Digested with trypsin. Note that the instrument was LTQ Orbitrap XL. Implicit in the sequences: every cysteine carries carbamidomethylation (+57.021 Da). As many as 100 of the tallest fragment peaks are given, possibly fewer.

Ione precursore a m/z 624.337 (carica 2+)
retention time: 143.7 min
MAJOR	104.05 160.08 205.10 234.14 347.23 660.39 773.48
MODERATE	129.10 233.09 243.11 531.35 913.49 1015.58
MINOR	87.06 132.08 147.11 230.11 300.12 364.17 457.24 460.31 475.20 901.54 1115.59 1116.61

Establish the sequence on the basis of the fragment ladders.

The 2+ precursor ion, m/z 624.337, has neutral mass 1246.659 Da.

The y series goes from the C-terminus, and its starting value is water plus a proton (19.018):
y1 147.11: +128.09 = K
y2 234.14: +87.03 = S
y3 347.23: +113.09 = L/I
y4 460.31: +113.08 = L/I
y5 531.35: +71.04 = A
y6 660.39: +129.04 = E
y7 773.48: +113.09 = L/I
y8 901.54: +128.06 = Q
y9 1015.58: +114.04 = N
Beyond the last y ion, up to the whole peptide (MH+): 232.09 = a gap that fits M + T (order open)

The b series goes from the N-terminus, and its starting value is a proton (1.007):
b2 233.09: +232.08 = a gap that fits M + T (order open)
b4 475.20: +242.11 = a gap that fits E + L/I, or N + Q (order open)

These singly charged ions give only part of the sequence: <gap 232.08>NQLEALLSK. L = Leu or Ile.

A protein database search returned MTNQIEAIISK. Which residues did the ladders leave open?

232.08 Da is MT, whose residues add up to 232.088.
Total: 1246.659 Da calculated, 1246.659 Da from the precursor.

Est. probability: 99%
Fragment ions: y(1) +K = 147.11; y(2) +S = 234.14; y(3) +I = 347.23; y(4) +I = 460.31; y(5) +A = 531.35; y(6) +E = 660.39; y(7) +I = 773.48; y(8) +Q = 901.54; y(9) +N = 1015.58; b(2) +MT = 233.09; b(4) +NQ = 475.20; y(1)-H2O = 129.10; a(2) = 205.10; internal NQ = 243.11; imm N = 87.06; imm M = 104.05